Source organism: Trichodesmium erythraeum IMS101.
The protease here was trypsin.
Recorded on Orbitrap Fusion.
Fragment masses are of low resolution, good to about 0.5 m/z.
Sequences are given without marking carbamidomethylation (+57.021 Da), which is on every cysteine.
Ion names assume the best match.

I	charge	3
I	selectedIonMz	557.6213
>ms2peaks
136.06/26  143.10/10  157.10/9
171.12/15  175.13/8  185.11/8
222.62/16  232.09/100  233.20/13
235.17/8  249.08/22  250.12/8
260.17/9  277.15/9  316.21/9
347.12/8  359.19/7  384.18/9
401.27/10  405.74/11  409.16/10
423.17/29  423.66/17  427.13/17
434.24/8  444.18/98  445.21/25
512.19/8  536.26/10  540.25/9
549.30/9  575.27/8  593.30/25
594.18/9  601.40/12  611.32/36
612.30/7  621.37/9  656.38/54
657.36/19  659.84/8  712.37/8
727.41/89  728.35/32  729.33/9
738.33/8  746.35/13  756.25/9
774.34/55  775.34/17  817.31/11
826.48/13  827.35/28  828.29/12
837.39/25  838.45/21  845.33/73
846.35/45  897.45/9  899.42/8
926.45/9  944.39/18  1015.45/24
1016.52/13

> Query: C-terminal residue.
Arginine, written R.

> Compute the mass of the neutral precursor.
Computed: 1669.842 Da. Method: (m/z − 1.00728) × 3.

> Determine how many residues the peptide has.
16 residues long.

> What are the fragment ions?
* 175.13 = y1 +R
* 232.09 = y2 +G
* 347.12 = y3 +D
* 444.18 = y4 +P
* 222.62 = y4++
* 656.38 = y6 +VL
* 727.41 = y7 +A
* 826.48 = y8 +V
* 897.45 = y9 +A
* 512.19 = b5
* 611.32 = b6 +V
* 774.34 = b7 +Y
* 845.33 = b8 +A
* 423.17 = b8++
* 944.39 = b9 +V
* 1015.45 = b10 +A
* 157.10 = y1-H2O
* 427.13 = y4-NH3
* 540.25 = y5-NH3
* 593.30 = b6-H2O
* 756.25 = b7-H2O
* 827.35 = b8-H2O
* 926.45 = b9-H2O
* 746.35 = a7
* 136.06 = immonium Y
* 445.21 = y4 13C
* 594.18 = b6-H2O 13C
* 612.30 = b6 13C
* 657.36 = y6 13C
* 728.35 = y7 13C
* 775.34 = b7 13C
* 828.29 = b8-H2O 13C
* 846.35 = b8 13C
* 1016.52 = b10 13C

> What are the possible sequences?
GHTESVYAVAVLPDGR
Probability correct: 99%
Could also be: -